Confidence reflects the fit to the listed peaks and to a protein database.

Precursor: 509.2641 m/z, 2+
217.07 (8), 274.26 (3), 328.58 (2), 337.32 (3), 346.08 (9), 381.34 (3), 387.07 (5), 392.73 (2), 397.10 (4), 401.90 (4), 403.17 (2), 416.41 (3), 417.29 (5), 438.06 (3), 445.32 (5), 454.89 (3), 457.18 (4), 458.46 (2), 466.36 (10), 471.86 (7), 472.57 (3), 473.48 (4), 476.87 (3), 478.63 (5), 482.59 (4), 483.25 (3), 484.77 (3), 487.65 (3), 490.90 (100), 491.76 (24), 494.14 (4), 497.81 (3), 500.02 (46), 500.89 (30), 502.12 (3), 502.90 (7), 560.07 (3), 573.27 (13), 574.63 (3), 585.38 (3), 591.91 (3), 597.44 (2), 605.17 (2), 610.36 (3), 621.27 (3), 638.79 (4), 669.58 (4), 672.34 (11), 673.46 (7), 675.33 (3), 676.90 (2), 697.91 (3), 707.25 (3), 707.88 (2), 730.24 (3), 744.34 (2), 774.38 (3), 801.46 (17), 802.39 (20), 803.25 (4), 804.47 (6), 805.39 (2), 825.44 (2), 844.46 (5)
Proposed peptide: SEEVDAIVR
Est. probability: 0.99
Mods: none
Elemental formula: C42H72N12O17
Calculated monoisotopic mass: 1016.5138 Da
Mass error: -0.2 ppm
Backbone bonds with an ion: 4 of 8
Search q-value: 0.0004
From protein: Uncharacterized protein (KP509_02G017700, A0A8T2V3P0)
Residues: 158-166
Precursor neutral mass: 1016.514 Da
Order taken from the database: S1-E2, D5-I7, V8-R9
Peak assignments: 274.26 y2 | 573.27 y5 | 672.34 y6 | 801.46 y7 | 217.07 b2 | 346.08 b3 | 744.34 b7 | 825.44 b8-H2O | 500.02 p-H2O^2+

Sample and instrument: Sampled organism(s): Ceratopteris richardii. The sample: run type: fraction series; material: frond extract; extract: native extract, size exclusion chromatography. Enzymatic digestion was performed using trypsin. The mass spectrometer was Orbitrap Fusion. The fragment scans are low resolution (about ±0.5 m/z).